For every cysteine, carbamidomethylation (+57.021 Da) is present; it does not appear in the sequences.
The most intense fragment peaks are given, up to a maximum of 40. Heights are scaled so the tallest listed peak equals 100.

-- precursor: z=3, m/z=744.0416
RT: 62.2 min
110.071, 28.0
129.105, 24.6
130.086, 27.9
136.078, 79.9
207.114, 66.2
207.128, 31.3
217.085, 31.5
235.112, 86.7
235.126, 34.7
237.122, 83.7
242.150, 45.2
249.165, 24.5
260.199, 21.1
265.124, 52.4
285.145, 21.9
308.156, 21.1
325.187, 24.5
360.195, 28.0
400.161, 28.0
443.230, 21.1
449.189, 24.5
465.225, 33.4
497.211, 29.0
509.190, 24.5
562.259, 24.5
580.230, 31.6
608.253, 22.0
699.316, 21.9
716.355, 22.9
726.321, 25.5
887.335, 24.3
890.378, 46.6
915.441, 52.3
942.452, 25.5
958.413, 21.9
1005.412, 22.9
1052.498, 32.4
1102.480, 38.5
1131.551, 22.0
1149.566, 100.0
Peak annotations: {"110.071": "imm H", "130.086": "y1-NH3", "136.078": "imm Y", "207.114": "a2", "235.112": "b2", "260.199": "y2", "400.161": "internal-HFD", "509.190": "internal-DTYE", "915.441": "y7", "1052.498": "y8", "1131.551": "y9-H2O", "1149.566": "y9"}
Match: AYIQITYVEPHFDTYELK 90%
Modified residues: none; Molecular formula: C106H152N22O31; Precursor error: +1.6 ppm; Bonds covered: 5 of 17; Observed mass: 2229.103 Da

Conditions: Sampled organism(s): Mus musculus. The sample: material: testis; genotype: PRSS37-EGFP knock-in heterozygous; extract: anti-GFP immunoprecipitation. Proteolytic enzyme: trypsin. MS instrument: TripleTOF 5600.